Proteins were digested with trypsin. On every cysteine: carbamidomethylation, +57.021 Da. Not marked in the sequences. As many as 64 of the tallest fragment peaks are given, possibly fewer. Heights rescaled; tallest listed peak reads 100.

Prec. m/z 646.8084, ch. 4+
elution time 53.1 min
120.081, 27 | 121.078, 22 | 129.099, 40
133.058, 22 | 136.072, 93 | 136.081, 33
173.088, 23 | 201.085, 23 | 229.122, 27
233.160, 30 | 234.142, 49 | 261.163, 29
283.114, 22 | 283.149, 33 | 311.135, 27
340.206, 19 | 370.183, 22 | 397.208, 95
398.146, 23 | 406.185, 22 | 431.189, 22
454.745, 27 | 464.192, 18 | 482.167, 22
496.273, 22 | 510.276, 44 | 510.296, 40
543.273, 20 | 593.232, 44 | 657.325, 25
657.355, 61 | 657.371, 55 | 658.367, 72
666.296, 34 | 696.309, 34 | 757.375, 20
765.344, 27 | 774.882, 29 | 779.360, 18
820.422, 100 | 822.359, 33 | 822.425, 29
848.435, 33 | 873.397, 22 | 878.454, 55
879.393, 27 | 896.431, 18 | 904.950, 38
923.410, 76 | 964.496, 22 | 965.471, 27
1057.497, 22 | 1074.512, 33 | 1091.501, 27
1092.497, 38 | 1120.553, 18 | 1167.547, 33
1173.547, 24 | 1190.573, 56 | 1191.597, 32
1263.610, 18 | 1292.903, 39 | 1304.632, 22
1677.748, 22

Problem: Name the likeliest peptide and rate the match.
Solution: AEDNYKTTPAVLDSDGSYFLYSK
How sure: 99%

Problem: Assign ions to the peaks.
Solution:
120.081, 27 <Imm-F> | 121.078, 22 <unassigned> | 129.099, 40 <unassigned>
133.058, 22 <unassigned> | 136.072, 93 <unassigned> | 136.081, 33 <unassigned>
173.088, 23 <unassigned> | 201.085, 23 <b2> | 229.122, 27 <unassigned>
233.160, 30 <unassigned> | 234.142, 49 <y2> | 261.163, 29 <unassigned>
283.114, 22 <unassigned> | 283.149, 33 <unassigned> | 311.135, 27 <unassigned>
340.206, 19 <unassigned> | 370.183, 22 <unassigned> | 397.208, 95 <y3>
398.146, 23 <unassigned> | 406.185, 22 <unassigned> | 431.189, 22 <unassigned>
454.745, 27 <unassigned> | 464.192, 18 <unassigned> | 482.167, 22 <unassigned>
496.273, 22 <internal PAVLD> | 510.276, 44 <unassigned> | 510.296, 40 <y4>
543.273, 20 <unassigned> | 593.232, 44 <b5> | 657.325, 25 <unassigned>
657.355, 61 <y5> | 657.371, 55 <unassigned> | 658.367, 72 <unassigned>
666.296, 34 <unassigned> | 696.309, 34 <unassigned> | 757.375, 20 <unassigned>
765.344, 27 <unassigned> | 774.882, 29 <unassigned> | 779.360, 18 <unassigned>
820.422, 100 <y6> | 822.359, 33 <b7> | 822.425, 29 <unassigned>
848.435, 33 <unassigned> | 873.397, 22 <unassigned> | 878.454, 55 <unassigned>
879.393, 27 <unassigned> | 896.431, 18 <unassigned> | 904.950, 38 <unassigned>
923.410, 76 <b8> | 964.496, 22 <y8> | 965.471, 27 <unassigned>
1057.497, 22 <unassigned> | 1074.512, 33 <unassigned> | 1091.501, 27 <b10>
1092.497, 38 <unassigned> | 1120.553, 18 <unassigned> | 1167.547, 33 <b21-NH3++>
1173.547, 24 <b11-NH3> | 1190.573, 56 <b11> | 1191.597, 32 <unassigned>
1263.610, 18 <unassigned> | 1292.903, 39 <unassigned> | 1304.632, 22 <unassigned>
1677.748, 22 <b16>

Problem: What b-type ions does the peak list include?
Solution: b2, b5, b7, b8, b10, b11 and b16.